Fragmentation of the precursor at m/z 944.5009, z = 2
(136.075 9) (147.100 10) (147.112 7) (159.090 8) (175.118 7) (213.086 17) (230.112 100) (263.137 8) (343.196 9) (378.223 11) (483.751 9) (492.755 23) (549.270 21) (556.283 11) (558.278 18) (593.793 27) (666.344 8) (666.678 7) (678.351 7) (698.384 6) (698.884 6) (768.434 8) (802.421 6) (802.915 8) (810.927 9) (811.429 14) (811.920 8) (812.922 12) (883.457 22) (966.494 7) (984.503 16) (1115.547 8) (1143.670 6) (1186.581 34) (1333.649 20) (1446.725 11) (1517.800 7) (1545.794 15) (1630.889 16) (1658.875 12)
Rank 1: RGQVDLVDTMAFLVIPN
Match confidence: very high, 99%
Error: -2.7 ppm
Intensity explained: 72%
Backbone bonds with an ion: 10 of 16
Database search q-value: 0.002
Peak annotations: y2 230.112, y3 343.196, b5 556.283, b7 768.434, b8 883.457, b9 984.503, b9^2+ 492.755, b10 1115.547, b10^2+ 558.278, b11 1186.581, b11^2+ 593.793, b12 1333.649, b13 1446.725, b14 1545.794, b15 1658.875, y2-NH3 213.086, b9-H2O 966.494, b9-H2O^2+ 483.751, b10-H2O^2+ 549.270, a14 1517.800, a15 1630.889

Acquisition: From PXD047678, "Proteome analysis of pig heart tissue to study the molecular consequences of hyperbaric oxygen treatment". Origin (species): Sus scrofa domesticus. Recorded for this sample: material: heart tissue (left ventricle); treatment: control (normobaric ventilation); extract: Triton X-100 soluble supernatant. Protease: trypsin. Peptides were fragmented with HCD and the spectra were recorded on Q Exactive.